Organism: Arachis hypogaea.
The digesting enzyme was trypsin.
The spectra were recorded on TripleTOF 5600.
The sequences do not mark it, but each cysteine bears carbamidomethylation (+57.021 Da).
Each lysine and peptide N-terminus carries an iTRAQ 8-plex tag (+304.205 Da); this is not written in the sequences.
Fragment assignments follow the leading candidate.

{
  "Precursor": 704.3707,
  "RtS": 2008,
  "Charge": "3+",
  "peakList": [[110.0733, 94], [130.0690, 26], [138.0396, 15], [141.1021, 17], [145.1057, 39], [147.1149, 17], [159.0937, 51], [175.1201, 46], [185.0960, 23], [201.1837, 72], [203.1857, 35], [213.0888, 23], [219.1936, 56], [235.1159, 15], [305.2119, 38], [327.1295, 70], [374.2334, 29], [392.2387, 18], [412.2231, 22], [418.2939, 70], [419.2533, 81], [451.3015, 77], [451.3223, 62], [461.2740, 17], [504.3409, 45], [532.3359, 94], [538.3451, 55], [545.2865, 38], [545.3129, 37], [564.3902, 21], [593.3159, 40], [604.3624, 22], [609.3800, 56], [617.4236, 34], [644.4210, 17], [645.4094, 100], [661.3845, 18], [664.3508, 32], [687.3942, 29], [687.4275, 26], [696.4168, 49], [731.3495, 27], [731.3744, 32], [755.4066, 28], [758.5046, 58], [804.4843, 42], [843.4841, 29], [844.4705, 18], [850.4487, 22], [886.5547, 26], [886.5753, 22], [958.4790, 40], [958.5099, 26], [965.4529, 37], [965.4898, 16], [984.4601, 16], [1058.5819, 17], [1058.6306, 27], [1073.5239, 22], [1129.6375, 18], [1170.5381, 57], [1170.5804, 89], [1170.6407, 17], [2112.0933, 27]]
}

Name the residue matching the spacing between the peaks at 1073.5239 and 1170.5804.
The difference is 97.0565, which corresponds to proline (P), residue mass 97.0528.

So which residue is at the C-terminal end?
R, arginine.

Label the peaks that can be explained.
175.1201: y1, 545.3129: y4, 731.3744: y6, 844.4705: y7, 958.5099: y8, 1073.5239: y9, 1170.5804: y10, 418.2939: b1, 804.4843: b4, 687.4275: b3-H2O, 327.1295: internal-PDN, 110.0733: immonium H, 159.0937: immonium W, 305.2119: intact tag

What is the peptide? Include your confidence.
IWTVHPDNIADQLER (0.99)

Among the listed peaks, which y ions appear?
y1, y4, y6, y7, y8, y9 and y10.